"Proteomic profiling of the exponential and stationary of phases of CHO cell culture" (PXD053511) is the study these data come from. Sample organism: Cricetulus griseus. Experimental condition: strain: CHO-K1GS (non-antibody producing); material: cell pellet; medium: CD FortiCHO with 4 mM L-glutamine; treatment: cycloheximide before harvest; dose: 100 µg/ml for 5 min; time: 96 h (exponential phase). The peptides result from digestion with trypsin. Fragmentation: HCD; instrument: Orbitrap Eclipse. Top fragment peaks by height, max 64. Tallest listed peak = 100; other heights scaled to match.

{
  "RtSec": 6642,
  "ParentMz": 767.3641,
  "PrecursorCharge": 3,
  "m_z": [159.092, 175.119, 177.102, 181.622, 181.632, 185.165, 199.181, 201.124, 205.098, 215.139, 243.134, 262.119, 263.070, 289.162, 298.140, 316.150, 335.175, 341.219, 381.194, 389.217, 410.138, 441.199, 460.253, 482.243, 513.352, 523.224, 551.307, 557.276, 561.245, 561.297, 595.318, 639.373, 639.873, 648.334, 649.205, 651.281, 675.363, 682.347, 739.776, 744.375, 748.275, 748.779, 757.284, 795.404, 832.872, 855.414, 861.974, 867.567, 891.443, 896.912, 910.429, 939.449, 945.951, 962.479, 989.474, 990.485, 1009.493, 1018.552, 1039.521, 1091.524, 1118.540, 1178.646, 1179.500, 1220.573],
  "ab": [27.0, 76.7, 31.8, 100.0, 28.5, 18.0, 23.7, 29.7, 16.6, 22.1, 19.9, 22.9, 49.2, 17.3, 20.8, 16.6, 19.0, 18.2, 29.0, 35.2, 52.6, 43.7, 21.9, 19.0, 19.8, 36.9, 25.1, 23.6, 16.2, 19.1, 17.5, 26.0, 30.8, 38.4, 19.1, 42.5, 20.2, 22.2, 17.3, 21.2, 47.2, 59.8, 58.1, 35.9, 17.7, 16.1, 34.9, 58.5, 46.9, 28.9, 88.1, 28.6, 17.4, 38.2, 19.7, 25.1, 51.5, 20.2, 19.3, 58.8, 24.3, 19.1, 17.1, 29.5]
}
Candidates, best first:
- DM[Oxidation]FLQPDLDSLVDFSTANQK (0.99)
Elemental formula: C100H154N24O36S; Theoretical neutral mass: 2299.0678 Da; Share of listed intensity explained: 26%; Bond coverage: 11 of 19; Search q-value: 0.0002; From protein: Myb-binding protein 1A isoform X3 (Mybbp1a, A0A9J7GDD4); Position in protein: 411-430; Organism: Cricetulus griseus; Observed mass: 2299.070 Da
What each peak is: {"263.070": "b2+", "389.217": "y3+", "410.138": "b3+", "441.199": "int. PDLD", "460.253": "y4+", "523.224": "b4+", "561.297": "y5+", "648.334": "y6+", "651.281": "b5+", "795.404": "y7+", "910.429": "y8+", "1009.493": "y9+"}
Apparently also in the isolation window: SDLEEAFVYFMGK (2+), giving b3+ 316.150, y3+ 335.175, y4+ 482.243, y6+ 744.375, y7+ 891.443, y8+ 962.479, y9+ 1091.524, y10+ 1220.573